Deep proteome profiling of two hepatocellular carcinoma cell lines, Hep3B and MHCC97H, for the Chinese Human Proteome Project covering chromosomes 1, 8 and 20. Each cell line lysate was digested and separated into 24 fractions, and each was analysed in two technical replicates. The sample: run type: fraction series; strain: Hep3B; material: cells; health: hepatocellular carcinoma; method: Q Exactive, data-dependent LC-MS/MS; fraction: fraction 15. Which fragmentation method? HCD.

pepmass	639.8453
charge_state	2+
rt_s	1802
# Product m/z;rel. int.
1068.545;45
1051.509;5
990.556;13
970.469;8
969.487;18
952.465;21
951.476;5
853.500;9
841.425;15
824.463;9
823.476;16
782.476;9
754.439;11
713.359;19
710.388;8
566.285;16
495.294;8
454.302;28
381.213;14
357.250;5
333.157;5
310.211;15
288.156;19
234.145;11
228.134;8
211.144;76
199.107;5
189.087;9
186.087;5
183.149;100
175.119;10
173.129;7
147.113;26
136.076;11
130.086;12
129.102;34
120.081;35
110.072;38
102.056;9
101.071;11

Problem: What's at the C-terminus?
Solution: Lysine (K).

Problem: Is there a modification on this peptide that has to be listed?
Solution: No reportable modification.

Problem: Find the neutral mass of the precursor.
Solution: 1277.676 Da, i.e. (m/z − 1.00728) × 2.

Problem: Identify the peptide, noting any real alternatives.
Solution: PIVQQFGQFSK
Est. probability: 99%
Not ruled out: n/a

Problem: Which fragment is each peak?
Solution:
| m/z | ion |
|---|---|
| 147.113 | y1 |
| 234.145 | y2 |
| 381.213 | y3 |
| 566.285 | y5 |
| 713.359 | y6 |
| 841.425 | y7 |
| 969.487 | y8 |
| 1068.545 | y9 |
| 211.144 | b2 |
| 310.211 | b3 |
| 129.102 | y1-H2O |
| 130.086 | y1-NH3 |
| 951.476 | y8-H2O |
| 952.465 | y8-NH3 |
| 1051.509 | y9-NH3 |
| 183.149 | a2 |
| 186.087 | int. GQ |
| 228.134 | int. VQ |
| 333.157 | int. QFG |
| 101.071 | imm Q |
| 120.081 | imm F |

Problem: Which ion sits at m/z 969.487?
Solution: The peak at m/z 969.487 belongs to y8, i.e. the last 8 residues (QQFGQFSK), charge 1+.